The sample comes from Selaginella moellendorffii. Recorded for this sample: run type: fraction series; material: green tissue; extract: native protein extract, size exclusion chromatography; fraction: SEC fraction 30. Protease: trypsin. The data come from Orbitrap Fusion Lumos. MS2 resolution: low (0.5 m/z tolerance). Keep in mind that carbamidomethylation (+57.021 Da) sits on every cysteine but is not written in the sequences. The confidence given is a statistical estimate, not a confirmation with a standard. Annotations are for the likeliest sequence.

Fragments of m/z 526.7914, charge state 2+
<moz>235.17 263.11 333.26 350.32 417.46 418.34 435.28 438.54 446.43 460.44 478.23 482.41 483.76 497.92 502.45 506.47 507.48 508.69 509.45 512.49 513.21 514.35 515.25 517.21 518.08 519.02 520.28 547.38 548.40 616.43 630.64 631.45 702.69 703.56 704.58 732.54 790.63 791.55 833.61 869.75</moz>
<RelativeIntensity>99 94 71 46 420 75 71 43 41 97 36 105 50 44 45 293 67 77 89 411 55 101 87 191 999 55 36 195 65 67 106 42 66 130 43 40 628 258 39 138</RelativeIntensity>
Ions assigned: 235.17 (a_2); 263.11 (b_2); 333.26 (y_3); 350.32 (b_3); 446.43 (y_4); 506.47 (b_5); 507.48 (b_5 13C); 518.08 (precursor-H2O^2+); 547.38 (y_5); 548.40 (y_5 13C); 703.56 (y_7); 704.58 (y_7 13C); 790.63 (y_8); 791.55 (b_8)
Putative IDs:
1. VYSGVTIASR, 99%
PTMs: none | Formula: C46H77N13O15 | Theoretical neutral mass: 1051.5662 Da | Cleavages seen: 6 of 9 | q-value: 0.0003 | Source protein: PsbP C-terminal domain-containing protein (SELMODRAFT_91861, D8RE44) | Taxon: Selaginella moellendorffii | Measured neutral mass: 1051.568 Da